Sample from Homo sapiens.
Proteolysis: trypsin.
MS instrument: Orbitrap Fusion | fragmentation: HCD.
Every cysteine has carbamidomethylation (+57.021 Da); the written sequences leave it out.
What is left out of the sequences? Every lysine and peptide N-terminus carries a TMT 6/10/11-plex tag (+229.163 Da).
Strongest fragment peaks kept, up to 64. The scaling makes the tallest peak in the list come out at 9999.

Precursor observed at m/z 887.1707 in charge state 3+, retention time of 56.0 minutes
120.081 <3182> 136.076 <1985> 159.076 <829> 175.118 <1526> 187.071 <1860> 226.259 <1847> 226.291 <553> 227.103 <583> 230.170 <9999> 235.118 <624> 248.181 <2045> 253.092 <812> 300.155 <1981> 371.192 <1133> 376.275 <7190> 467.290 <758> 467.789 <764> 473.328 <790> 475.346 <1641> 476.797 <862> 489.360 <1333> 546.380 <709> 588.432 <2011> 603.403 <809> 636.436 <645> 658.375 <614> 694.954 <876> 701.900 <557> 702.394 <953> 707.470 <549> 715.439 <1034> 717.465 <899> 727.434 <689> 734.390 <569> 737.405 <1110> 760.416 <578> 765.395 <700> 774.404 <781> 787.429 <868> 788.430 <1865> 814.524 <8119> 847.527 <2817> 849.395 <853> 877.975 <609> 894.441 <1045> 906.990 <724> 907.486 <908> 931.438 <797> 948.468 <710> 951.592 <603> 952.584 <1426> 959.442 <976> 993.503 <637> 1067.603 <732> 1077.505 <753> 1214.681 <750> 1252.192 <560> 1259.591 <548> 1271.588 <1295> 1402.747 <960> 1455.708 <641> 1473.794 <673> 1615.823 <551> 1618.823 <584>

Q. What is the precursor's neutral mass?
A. The m/z less the proton mass (1.00728), all multiplied by 3, is 2658.490 Da.

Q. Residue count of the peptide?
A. Its length is 18 residues.

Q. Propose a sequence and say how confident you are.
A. GYSVEEVYDLAKPFGGLK (prob. 99%)

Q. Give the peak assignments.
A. 120.081 = imm. F, 136.076 = imm. Y, 230.170 = whole tag, 300.155 = internal DLA, 376.275 = y1, 489.360 = y2, 546.380 = y3, 603.403 = y4, 694.954 = y9^2, 737.405 = a5, 765.395 = b5, 847.527 = y6, 894.441 = b6, 906.990 = b12^2, 907.486 = b12^2+i, 993.503 = b7, 1271.588 = b9, 1455.708 = b11

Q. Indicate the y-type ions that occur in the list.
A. y1, y2, y3, y4, y6 and y9.